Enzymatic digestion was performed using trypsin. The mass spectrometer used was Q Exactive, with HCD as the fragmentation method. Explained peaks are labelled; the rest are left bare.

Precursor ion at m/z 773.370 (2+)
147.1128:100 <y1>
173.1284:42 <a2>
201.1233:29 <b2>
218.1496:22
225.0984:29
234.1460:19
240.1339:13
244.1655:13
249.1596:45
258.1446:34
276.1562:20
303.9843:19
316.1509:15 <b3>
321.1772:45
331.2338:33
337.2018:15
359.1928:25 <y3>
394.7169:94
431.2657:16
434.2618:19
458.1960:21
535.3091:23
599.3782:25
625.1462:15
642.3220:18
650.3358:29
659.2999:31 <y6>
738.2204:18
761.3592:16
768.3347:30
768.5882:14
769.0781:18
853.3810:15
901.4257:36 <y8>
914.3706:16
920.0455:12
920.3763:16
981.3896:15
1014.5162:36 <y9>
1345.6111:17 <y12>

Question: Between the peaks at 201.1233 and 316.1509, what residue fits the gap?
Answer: Between the peaks lies a gap of 115.0276, matching aspartate (D), for which the residue mass is 115.0269.

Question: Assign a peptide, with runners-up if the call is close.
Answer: SLDSELEIANDPDK (99%)

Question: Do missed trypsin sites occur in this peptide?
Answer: None were missed.

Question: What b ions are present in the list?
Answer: b2 and b3.